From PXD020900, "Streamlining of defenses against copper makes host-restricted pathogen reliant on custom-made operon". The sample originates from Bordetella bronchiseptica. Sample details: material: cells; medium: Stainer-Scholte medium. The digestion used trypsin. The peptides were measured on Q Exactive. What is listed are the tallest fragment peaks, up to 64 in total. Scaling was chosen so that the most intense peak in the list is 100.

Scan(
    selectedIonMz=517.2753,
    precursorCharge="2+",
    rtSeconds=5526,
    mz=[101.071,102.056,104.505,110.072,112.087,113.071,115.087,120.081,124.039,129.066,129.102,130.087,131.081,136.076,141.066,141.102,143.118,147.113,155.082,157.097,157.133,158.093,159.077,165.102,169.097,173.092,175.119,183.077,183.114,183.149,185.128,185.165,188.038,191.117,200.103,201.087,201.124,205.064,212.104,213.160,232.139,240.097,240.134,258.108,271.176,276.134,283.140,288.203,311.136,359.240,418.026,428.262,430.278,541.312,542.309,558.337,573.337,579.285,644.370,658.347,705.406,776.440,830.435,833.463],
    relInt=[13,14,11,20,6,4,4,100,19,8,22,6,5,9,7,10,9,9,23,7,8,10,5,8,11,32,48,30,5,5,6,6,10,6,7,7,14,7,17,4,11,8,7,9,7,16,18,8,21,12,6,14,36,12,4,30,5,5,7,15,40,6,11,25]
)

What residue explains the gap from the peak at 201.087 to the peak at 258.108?
With a residue mass of 57.021, glycine (G) matches the gap of 57.021.

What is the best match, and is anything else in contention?
* EAGAFQAAIR	99%

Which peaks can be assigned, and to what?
{"101.071": "imm Q", "102.056": "a1", "112.087": "imm R-NH3", "120.081": "imm F", "129.066": "AG internal", "157.133": "AI-CO internal", "158.093": "y1-NH3", "173.092": "a2", "175.119": "y1", "183.077": "b2-H2O", "185.128": "AI internal", "200.103": "QA internal", "201.087": "b2", "240.097": "b3-H2O", "258.108": "b3", "271.176": "y2-NH3", "276.134": "FQ internal", "288.203": "y2", "311.136": "b4-H2O", "359.240": "y3", "430.278": "y4", "541.312": "y5-NH3", "558.337": "y5", "705.406": "y6", "776.440": "y7", "833.463": "y8"}

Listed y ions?
y1, y2, y3, y4, y5, y6, y7 and y8.